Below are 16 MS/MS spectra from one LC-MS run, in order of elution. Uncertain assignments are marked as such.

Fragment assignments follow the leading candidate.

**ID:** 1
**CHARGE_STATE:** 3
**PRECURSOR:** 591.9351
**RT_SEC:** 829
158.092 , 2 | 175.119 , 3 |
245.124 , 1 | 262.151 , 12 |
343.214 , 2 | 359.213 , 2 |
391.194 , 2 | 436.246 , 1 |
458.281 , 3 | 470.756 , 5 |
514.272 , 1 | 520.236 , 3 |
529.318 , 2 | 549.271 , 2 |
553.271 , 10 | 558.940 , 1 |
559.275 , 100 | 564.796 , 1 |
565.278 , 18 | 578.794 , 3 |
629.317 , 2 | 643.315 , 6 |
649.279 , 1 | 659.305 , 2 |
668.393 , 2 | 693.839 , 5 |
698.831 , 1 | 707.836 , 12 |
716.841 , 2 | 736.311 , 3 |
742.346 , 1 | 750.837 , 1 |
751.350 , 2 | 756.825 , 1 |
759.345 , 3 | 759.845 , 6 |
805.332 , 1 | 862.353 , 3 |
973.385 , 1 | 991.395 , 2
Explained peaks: precursor-H3PO4 3+ = 559.275, y2 = 262.151, b11-H3PO4 2+ = 707.836, b10-H3PO4 2+ = 643.315, b7-H3PO4 2+ = 470.756, y6 = 736.311, b9-H3PO4 2+ = 578.794, y4 = 520.236, b2 = 458.281, y8-H3PO4 = 862.353, y1 = 175.119, y9-H3PO4 = 991.395, b3 = 529.318, y3 = 391.194, b12-H3PO4 2+ = 751.350, b4-NH3 = 668.393, b4 2+ = 343.214, y12-H3PO4 2+ = 659.305, b1 = 359.213, y1-NH3 = 158.092, y5 = 649.279, b6 2+ = 436.246, y2-NH3 = 245.124, b8-H3PO4 2+ = 514.272, b11 2+ = 756.825, y7-H3PO4 = 805.332
Likeliest peptide: (+229.16)-EVAREGS(+79.97)SEEESR (0.98)
Molecular formula: C64[13C]4H114N20[15N]O32P
Bond coverage: 11 of 12
Protein match: Histidine-rich calcium-binding protein (Hrc, Q9WVE4)

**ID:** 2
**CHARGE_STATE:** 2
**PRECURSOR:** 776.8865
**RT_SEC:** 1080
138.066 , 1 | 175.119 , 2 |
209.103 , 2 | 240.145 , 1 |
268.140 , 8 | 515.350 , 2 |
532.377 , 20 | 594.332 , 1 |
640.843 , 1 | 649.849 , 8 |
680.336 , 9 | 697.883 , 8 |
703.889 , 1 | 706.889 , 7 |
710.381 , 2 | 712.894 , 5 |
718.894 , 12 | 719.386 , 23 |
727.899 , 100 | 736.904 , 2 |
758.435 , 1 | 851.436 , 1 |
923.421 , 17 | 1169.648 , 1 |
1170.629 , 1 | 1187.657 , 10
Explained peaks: precursor-H3PO4 2+ = 727.899, y2 = 532.377, b8-H3PO4 = 923.421, y8 = 1187.657, b6-H3PO4 = 680.336, b2-H3PO4 = 268.140, y2-NH3 = 515.350, y1 = 175.119, y8 2+ = 594.332, y8-H2O = 1169.648, y4-NH3 = 758.435, y8-NH3 = 1170.629, b9-H3PO4 2+ = 640.843
Likeliest peptide: (+42.01)-S(+79.97)RPLSDQDK(+229.16)R (0.90)
Molecular formula: C58[13C]4H107N19[15N]O24P
Bond coverage: 3 of 9
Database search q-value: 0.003
Protein match: Glycogen phosphorylase, muscle form (Pygm, Q9WUB3)

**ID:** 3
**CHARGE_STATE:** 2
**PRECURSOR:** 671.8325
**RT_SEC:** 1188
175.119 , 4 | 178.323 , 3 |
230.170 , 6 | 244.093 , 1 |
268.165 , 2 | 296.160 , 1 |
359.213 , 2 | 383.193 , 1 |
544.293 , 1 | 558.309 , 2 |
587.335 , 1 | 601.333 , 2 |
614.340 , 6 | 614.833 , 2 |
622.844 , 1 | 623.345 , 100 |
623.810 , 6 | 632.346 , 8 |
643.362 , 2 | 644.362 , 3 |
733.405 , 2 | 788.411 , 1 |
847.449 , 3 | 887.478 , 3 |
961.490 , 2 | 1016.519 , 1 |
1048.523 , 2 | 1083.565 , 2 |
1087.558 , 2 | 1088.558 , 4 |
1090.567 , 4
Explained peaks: tag ion = 230.170, y1 = 175.119, b4 = 643.362, b1 = 359.213, b3 = 544.293, precursor-H3PO4 2+ = 622.844
Likeliest peptide: (+229.16)-EGQVVS(+79.97)TSAR (0.45); else (+229.16)-EGQVVSTS(+79.97)AR (0.25); else (+229.16)-EGQVVST(+79.97)SAR (0.20)
The fragments leave the site open.
Protein match: Titin (Ttn, A2ASS6)

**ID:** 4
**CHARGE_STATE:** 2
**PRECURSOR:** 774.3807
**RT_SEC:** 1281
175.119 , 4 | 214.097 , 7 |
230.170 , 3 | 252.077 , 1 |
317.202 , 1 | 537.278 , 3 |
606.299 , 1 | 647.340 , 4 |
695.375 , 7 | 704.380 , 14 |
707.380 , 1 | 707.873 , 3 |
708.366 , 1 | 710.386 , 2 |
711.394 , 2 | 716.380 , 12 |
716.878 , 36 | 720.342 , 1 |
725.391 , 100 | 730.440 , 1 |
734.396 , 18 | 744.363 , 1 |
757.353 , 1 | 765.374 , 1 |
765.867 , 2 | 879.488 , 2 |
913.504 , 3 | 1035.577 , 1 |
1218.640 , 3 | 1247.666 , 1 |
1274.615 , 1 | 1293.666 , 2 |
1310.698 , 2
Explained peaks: precursor-H3PO4 2+ = 725.391, y1 = 175.119, tag ion = 230.170, y5 = 537.278, b7-H3PO4 = 913.504, precursor-NH3 2+ = 765.867, y7-H3PO4 = 720.342, precursor-H2O 2+ = 765.374, y6-H3PO4 = 606.299, b5 = 730.440, b1 = 317.202
Likeliest peptide: (+229.16)-SSGLRNS(+79.97)AAGYR (0.90)
Molecular formula: C58[13C]4H104N20[15N]O23P
Bond coverage: 4 of 11
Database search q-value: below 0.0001
Protein match: Leucyl-cystinyl aminopeptidase (Lnpep, Q8C129)

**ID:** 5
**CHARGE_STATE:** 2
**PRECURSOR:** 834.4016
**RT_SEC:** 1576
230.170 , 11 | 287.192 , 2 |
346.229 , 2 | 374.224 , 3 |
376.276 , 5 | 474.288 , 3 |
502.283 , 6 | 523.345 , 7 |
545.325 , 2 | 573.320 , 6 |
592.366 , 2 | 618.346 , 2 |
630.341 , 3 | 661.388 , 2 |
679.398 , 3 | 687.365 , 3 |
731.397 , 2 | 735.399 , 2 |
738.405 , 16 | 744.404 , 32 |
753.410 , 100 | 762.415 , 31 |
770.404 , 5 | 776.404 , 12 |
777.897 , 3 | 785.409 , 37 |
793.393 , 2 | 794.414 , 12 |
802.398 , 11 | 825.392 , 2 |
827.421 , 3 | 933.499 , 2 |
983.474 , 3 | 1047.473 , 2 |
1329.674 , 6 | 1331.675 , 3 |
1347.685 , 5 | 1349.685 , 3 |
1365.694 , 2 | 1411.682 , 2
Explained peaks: precursor-H3PO4 2+ = 785.409, tag ion = 230.170, precursor-CH4SO 2+ = 802.398, y2 = 523.345, b3 = 502.283, b4 = 573.320, y1 = 376.276, b6 = 687.365, a3 = 474.288, b2 = 374.224, b8-CH4SO = 827.421, y4-H3PO4 = 679.398, b5 = 630.341, b1 = 287.192, a4 = 545.325, a2 = 346.229, y3-H3PO4 = 592.366, b10-H3PO4 = 1047.473, precursor-H2O 2+ = 825.392
Likeliest peptide: (+229.16)-GSQAGGGM(+15.99)SS(+79.97)FK(+229.16) (0.70); else (+229.16)-GSQAGGGM(+15.99)S(+79.97)SFK(+229.16) (0.30)
The fragments leave the site open.
Protein match: Seminal vesicle secretory protein 5 (Svs5, P30933)

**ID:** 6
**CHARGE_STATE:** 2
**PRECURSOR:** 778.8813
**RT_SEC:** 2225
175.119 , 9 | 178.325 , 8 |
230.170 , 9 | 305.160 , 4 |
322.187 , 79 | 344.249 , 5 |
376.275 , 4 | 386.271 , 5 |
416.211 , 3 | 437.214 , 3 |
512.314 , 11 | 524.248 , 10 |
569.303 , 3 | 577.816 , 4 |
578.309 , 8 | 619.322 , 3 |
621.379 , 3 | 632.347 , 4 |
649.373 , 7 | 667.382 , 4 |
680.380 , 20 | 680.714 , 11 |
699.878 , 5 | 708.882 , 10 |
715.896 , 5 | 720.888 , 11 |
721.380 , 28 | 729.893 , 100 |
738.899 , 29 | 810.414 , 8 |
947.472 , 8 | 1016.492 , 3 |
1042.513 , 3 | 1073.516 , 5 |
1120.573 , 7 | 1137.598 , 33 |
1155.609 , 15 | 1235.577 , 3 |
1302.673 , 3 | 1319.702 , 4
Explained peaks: precursor-H3PO4 2+ = 729.893, y2 = 322.187, b8-H3PO4 = 1137.598, b3-H3PO4 = 512.314, tag ion = 230.170, y1 = 175.119, y7 = 947.472, y6 = 810.414, b4-H3PO4 = 649.373, b1 = 386.271, y9-H3PO4 = 1073.516, y2-NH3 = 305.160, y8-H3PO4 = 1016.492, b8 = 1235.577, b8-H3PO4 2+ = 569.303, y3 = 437.214
Likeliest peptide: (+229.16)-RGS(+79.97)HPYIDFR (0.99)
Molecular formula: C64[13C]4H103N19[15N]O20P
Bond coverage: 6 of 9
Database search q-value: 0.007
Protein match: High affinity 3',5'-cyclic-AMP phosphodiesterase 7A (Pde7a, P70453)

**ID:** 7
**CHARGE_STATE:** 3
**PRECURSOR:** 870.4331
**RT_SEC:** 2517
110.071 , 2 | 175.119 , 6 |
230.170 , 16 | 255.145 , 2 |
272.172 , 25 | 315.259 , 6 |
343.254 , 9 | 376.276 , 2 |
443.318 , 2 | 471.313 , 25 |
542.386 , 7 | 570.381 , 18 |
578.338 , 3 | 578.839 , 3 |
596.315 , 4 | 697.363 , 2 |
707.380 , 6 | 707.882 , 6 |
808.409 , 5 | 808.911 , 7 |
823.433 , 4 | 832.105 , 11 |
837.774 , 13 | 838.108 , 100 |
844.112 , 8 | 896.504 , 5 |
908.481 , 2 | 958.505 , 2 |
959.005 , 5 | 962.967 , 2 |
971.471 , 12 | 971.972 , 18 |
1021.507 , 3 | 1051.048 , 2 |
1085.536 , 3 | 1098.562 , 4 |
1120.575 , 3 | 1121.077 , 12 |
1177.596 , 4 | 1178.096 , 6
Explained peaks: b2 = 471.313, y2 = 272.172, b3 = 570.381, y17-H3PO4 2+ isotope = 971.972, tag ion = 230.170, precursor-H3PO4 3+ = 837.774, y17-H3PO4 2+ = 971.471, b1 = 343.254, y13-H3PO4 2+ isotope = 808.911, a3 = 542.386, y11-H3PO4 2+ isotope = 707.882, a1 = 315.259, y11-H3PO4 2+ = 707.380, y1 = 175.119, y13-H3PO4 2+ = 808.409, b7 = 896.504, b14 2+ isotope = 959.005, b9 = 1098.562, y6-H3PO4 = 596.315, b18-H3PO4 2+ = 1120.575, y9-H3PO4 2+ isotope = 578.839, y9-H3PO4 2+ = 578.338, b14 2+ = 958.505, y2-NH3 = 255.145, y7-H3PO4 = 697.363, a2 = 443.318
Likeliest peptide: (+229.16)-LQVPGGDSDEETK(+229.16)TPSAS(+79.97)PR (0.85); else (+229.16)-LQVPGGDSDEETK(+229.16)TPS(+79.97)ASPR (0.10)
The fragments leave the site open.
Molecular formula: C101[13C]8H180N27[15N]2O42P
Bond coverage: 8 of 19
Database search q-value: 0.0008
Protein match: Obscurin (Obscn, A2AAJ9)

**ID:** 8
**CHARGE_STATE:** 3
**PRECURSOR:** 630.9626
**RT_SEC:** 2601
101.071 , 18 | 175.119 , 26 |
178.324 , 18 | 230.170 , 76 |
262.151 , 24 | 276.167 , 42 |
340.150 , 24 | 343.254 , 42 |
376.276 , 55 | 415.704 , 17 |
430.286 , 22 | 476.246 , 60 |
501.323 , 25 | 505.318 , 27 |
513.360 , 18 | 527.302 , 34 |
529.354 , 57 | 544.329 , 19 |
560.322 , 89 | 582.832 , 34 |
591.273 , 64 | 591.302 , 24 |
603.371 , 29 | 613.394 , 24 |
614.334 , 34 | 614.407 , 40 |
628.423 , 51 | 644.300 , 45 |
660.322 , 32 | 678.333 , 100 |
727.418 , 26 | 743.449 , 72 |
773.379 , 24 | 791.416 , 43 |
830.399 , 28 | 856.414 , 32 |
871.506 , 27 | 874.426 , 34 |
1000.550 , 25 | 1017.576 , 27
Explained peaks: b4 = 678.333, tag ion = 230.170, y5 = 591.273, y4 = 476.246, b5 = 791.416, y2 = 276.167, b3-CH4SO = 527.302, y8-H3PO4 = 874.426, b4-CH4SO = 614.334, b4-H2O = 660.322, y1 = 175.119, b5-CH4SO = 727.418, y7-H3PO4 = 773.379, b3 = 591.302, Q immonium = 101.071
Likeliest peptide: (+229.16)-M(+15.99)VDSLQTS(+79.97)LDAETR (0.90); else (+229.16)-M(+15.99)VDSLQT(+79.97)SLDAETR (0.05)
The fragments leave the site open.
Molecular formula: C71[13C]4H129N19[15N]O32PS
Bond coverage: 7 of 13

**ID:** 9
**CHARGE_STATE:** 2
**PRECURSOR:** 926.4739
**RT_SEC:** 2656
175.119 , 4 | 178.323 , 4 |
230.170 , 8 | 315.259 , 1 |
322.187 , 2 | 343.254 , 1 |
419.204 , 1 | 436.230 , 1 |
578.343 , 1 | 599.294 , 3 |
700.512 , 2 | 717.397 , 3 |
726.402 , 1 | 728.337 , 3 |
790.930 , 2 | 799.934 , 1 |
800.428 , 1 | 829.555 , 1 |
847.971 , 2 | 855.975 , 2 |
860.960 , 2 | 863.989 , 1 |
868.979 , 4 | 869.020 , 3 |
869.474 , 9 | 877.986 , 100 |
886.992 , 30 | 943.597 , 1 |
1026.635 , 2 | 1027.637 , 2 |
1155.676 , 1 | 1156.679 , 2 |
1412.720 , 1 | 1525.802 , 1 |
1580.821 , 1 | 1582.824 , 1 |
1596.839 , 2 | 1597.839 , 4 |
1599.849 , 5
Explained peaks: tag ion = 230.170, y1 = 175.119, y4 = 599.294, y5 = 728.337, b5-H3PO4 isotope = 1027.637, b5-H3PO4 = 1026.635, b2 = 700.512, y2 = 322.187, b1 = 343.254, b3 = 829.555, b4 = 943.597, y3 = 436.230, a1 = 315.259, b6-H3PO4 = 1155.676, b6-H3PO4 2+ = 578.343, y3-NH3 = 419.204
Likeliest peptide: (+229.16)-LK(+229.16)ENT(+79.97)EYNFR (0.90)
Molecular formula: C74[13C]8H129N18[15N]2O26P
Bond coverage: 9 of 9
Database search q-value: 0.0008
Protein match: Titin (Ttn, A2ASS6)

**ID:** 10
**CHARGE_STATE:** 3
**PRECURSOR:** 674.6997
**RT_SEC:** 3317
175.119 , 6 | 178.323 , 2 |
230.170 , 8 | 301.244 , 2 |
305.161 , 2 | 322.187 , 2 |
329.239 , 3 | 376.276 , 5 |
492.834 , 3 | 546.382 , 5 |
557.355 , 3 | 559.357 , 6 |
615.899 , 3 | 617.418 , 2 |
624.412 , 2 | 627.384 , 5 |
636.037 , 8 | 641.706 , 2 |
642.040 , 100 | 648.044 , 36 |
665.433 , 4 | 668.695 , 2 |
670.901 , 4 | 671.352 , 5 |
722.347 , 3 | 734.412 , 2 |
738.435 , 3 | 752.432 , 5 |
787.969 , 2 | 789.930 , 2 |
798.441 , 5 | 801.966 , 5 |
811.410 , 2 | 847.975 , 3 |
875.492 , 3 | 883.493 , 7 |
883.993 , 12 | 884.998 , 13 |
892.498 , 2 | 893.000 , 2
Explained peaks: precursor-H3PO4 3+ = 642.040, tag ion = 230.170, y1 = 175.119, b10-H3PO4 2+ = 752.432, y12-H3PO4 2+ = 798.441, y5 = 671.352, b8-H3PO4 2+ = 627.384, b11-H3PO4 2+ = 801.966, b9-H3PO4 2+ = 670.901, b1 = 329.239, b6 2+ = 557.355, b12-H3PO4 2+ = 875.492, b5 2+ = 492.834, a1 = 301.244, y2-NH3 = 305.161, y7-H3PO4 = 811.410, y11-H3PO4 2+ = 734.412, y2 = 322.187, precursor-H2O 3+ = 668.695
Likeliest peptide: (+229.16)-VQGLK(+229.16)EGT(+79.97)SYVFR (0.98)
Molecular formula: C83[13C]8H147N20[15N]2O27P
Bond coverage: 6 of 12
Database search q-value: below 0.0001
Protein match: Myomesin-1 (Myom1, Q62234)

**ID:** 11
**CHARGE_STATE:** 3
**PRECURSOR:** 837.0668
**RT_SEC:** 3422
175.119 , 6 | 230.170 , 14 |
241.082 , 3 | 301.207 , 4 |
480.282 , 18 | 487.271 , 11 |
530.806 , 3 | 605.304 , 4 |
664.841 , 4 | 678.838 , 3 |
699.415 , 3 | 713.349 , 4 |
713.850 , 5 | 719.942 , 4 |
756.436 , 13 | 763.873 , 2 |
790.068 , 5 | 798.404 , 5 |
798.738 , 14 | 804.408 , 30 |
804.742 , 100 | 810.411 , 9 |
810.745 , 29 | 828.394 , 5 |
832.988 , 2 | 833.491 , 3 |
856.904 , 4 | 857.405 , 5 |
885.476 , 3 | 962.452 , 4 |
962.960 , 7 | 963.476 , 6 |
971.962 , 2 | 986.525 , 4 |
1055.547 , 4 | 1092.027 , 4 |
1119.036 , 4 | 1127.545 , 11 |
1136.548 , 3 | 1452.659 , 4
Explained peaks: precursor-H3PO4 3+ = 804.408, b5 2+ = 480.282, tag ion = 230.170, y7 = 756.436, b3 = 487.271, b14-H3PO4 2+ isotope = 962.960, y1 = 175.119, b12-H3PO4 2+ isotope = 857.405, b11-H3PO4 2+ = 828.394, b9-H3PO4 2+ isotope = 713.850, y9 = 986.525, b9-H3PO4 2+ = 713.349, b12-H3PO4 2+ = 856.904, y13-H3PO4 = 1452.659, b14-H3PO4 2+ = 962.452, y10-H3PO4 = 1055.547, b1 = 301.207, b7 2+ = 605.304, b6 2+ = 530.806, b8 2+ = 678.838, y8 = 885.476, y6 = 699.415, b10-H3PO4 2+ = 763.873
Likeliest peptide: (+229.16)-AADK(+229.16)DTC(+45.99)FS(+79.97)TEGPNLVTR (0.99)
Molecular formula: C97[13C]8H172N25[15N]2O37PS2
Bond coverage: 11 of 17
Protein match: Albumin (Alb, P07724)

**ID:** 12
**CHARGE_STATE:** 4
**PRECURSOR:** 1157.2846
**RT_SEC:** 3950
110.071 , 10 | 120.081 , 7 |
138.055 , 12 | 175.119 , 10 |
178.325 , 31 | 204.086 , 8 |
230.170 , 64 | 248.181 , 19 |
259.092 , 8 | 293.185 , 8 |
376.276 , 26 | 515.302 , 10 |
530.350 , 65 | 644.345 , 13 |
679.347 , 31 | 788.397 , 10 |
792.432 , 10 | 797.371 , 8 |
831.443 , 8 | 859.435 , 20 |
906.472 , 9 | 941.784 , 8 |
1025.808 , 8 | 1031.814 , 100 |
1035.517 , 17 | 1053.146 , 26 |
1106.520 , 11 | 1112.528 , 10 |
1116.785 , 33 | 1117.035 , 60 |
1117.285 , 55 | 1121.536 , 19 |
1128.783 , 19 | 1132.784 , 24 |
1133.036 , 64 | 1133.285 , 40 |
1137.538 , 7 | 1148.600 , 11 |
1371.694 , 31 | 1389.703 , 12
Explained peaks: y3 = 530.350, precursor-H3PO4 4+ isotope = 1133.036, tag ion = 230.170, precursor-H3PO4 4+ 2nd isotope = 1133.285, y11-H3PO4 = 1371.694, y4 = 679.347, b26 3+ = 1053.146, y1 = 376.276, precursor-H3PO4 4+ = 1132.784, b7 = 859.435, y7 = 1035.517, b4 = 644.345, y8 = 1148.600, b3 = 515.302, y5 = 792.432, b6 = 788.397, y6 = 906.472, a7 = 831.443, b14 2+ = 797.371, F immonium = 120.081
Likeliest peptide: (+229.16)-GVEEGSAPAGC(+45.99)GFRPASSENEEM(+15.99)K(+229.16)TDPGS(+79.97)IENLC(+45.99)PGK(+229.16) (0.30); else (+229.16)-GVEEGSAPAGC(+45.99)GFRPASS(+79.97)ENEEM(+15.99)K(+229.16)TDPGSIENLC(+45.99)PGK(+229.16) (0.25); else (+229.16)-GVEEGSAPAGC(+45.99)GFRPAS(+79.97)SENEEM(+15.99)K(+229.16)TDPGSIENLC(+45.99)PGK(+229.16) (0.20); else (+229.16)-GVEEGSAPAGC(+45.99)GFRPASSENEEM(+15.99)K(+229.16)T(+79.97)DPGSIENLC(+45.99)PGK(+229.16) (0.15)
The fragments leave the site open.
Protein match: Inositol hexakisphosphate and diphosphoinositol-pentakisphosphate kinase 1 (Ppip5k1, A2ARP1)

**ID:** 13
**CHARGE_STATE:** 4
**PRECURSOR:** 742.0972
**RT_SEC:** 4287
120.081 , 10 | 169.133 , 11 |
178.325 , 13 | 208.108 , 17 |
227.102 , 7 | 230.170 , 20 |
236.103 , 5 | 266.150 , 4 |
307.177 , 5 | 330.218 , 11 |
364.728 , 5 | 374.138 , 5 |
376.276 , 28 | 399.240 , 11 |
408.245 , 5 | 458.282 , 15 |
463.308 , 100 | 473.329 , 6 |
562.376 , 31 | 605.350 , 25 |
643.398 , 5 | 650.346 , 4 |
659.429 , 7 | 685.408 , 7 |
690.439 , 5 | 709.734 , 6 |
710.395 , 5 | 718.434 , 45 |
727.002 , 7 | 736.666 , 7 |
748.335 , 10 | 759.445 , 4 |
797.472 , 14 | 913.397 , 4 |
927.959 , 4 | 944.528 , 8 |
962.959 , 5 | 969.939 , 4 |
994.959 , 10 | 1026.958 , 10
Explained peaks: y2 = 463.308, b4 = 718.434, y3 = 562.376, y1 = 376.276, b3 = 605.350, tag ion = 230.170, b2 = 458.282, b5-H2O = 797.472, y4 2+ = 330.218, y11-H2O 2+ = 748.335, b15 2+ = 1026.958, F immonium = 120.081, b6 = 944.528, y4 = 659.429, int(PE) = 227.102, y5-H3PO4 2+ = 364.728, a4 = 690.439, int(PEM(+15.99)) = 374.138, y6-H3PO4 2+ = 408.245, b14 2+ = 969.939, b13 2+ = 913.397
Likeliest peptide: (+229.16)-LDFLPEM(+15.99)M(+15.99)VDHC(+45.99)SLNSS(+79.97)PVSK(+229.16) (0.90); else (+229.16)-LDFLPEM(+15.99)M(+15.99)VDHC(+45.99)SLNS(+79.97)SPVSK(+229.16) (0.05)
The fragments leave the site open.
Molecular formula: C118[13C]8H204N27[15N]2O42PS4
Bond coverage: 11 of 20
Protein match: Isoform 4 of CUGBP Elav-like family member 1 (Celf1, P28659-4)

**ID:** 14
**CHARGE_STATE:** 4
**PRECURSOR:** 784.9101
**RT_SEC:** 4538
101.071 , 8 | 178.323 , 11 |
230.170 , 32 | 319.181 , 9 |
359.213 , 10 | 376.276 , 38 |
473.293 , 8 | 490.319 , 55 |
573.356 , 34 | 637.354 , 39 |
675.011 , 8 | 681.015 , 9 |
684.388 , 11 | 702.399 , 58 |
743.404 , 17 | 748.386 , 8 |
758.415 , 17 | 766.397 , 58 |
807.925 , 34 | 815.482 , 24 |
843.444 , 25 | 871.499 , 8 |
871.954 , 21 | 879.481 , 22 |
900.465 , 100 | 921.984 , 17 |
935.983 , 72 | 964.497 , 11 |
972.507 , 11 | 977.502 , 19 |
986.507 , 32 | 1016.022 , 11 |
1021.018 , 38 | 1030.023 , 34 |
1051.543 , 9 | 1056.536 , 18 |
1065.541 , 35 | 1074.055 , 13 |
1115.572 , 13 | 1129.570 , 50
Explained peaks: y4-CH4SO = 702.399, y4 = 766.397, y2 = 490.319, b19 2+ = 1129.570, y3 = 637.354, y1 = 376.276, b18 2+ = 1065.541, y3-CH4SO = 573.356, tag ion = 230.170, y5-CH4SO = 815.482, y5 = 879.481, b18-H2O 2+ = 1056.536, b1 = 359.213, y3 2+ = 319.181, Q immonium = 101.071, y2-NH3 = 473.293, y4-H2O = 748.386
Likeliest peptide: (+229.16)-ELEEISERLEEAGGATSVQIEM(+15.99)NK(+229.16) (0.90)
Molecular formula: C126[13C]8H224N32[15N]2O49S
Bond coverage: 7 of 23
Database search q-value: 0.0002

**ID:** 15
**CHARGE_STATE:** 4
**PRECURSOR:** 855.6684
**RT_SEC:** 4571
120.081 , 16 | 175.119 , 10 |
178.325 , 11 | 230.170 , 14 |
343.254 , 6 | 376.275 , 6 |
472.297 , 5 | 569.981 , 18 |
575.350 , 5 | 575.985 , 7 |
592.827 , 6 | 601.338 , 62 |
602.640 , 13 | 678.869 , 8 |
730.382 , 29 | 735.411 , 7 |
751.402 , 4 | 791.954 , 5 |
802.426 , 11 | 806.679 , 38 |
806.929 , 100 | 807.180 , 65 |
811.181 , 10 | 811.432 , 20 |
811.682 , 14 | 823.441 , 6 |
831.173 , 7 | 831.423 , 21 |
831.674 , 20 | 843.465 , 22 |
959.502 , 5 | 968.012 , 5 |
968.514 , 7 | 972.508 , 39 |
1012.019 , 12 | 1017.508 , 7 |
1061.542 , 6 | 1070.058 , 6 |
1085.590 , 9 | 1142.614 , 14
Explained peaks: b3 = 601.338, b6 = 972.508, b4 = 730.382, b5 = 843.465, precursor-H3PO4 4+ isotope = 831.423, precursor-H3PO4 4+ 2nd isotope = 831.674, F immonium = 120.081, tag ion = 230.170, b8 = 1142.614, y15 3+ = 602.640, y1 = 175.119, b7 = 1085.590, precursor-H3PO4 4+ = 831.173, y10-NH3 2+ = 592.827, b1 = 343.254, b2 = 472.297, y5 = 575.350
Likeliest peptide: (+229.16)-LEEELELGFSAS(+79.97)PPSRS(+79.97)PPRFELSSLR (0.25); else (+229.16)-LEEELELGFSAS(+79.97)PPS(+79.97)RSPPRFELSSLR (0.15); else (+229.16)-LEEELELGFS(+79.97)AS(+79.97)PPSRSPPRFELSSLR (0.15); else (+229.16)-LEEELELGFSASPPS(+79.97)RS(+79.97)PPRFELSSLR (0.10)
The fragments leave the site open.

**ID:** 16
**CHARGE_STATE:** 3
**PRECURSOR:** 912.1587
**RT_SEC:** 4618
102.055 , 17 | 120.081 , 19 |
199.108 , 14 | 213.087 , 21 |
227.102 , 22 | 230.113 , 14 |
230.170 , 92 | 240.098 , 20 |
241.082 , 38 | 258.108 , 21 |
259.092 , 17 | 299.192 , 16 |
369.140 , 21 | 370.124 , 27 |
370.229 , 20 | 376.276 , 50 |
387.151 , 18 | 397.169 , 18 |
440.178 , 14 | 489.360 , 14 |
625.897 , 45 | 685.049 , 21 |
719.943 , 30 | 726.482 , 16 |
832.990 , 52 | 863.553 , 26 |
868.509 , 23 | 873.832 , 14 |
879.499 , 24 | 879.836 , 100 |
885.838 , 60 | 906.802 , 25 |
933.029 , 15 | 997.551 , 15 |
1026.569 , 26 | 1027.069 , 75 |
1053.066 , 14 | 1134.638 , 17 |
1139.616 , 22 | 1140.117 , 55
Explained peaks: tag ion = 230.170, y1 = 376.276, y7 2+ = 625.897, precursor-H3PO4 3+ = 879.499, b2-H3PO4 = 370.229, F immonium = 120.081, b1 = 397.169, E immonium = 102.055, y2 = 489.360
Likeliest peptide: (+229.16)-S(+79.97)APDFTATAVVDGAFK(+229.16)EIK(+229.16) (0.90)
Molecular formula: C113[13C]12H200N24[15N]3O38P
Bond coverage: 4 of 18
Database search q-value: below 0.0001
Protein match: Peroxiredoxin-2 (Prdx2, Q61171)

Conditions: Sample from Mus musculus. Conditions of this sample: strain: C57BL/6J; material: quadriceps muscle; extract: TiO2 phosphopeptide enrichment (acetyl-lysine flow-through); sex: male; mixed groups: young, aged, aged + Corylin, pooled reference. Digestion enzyme: trypsin. MS/MS acquired on Orbitrap Fusion Lumos.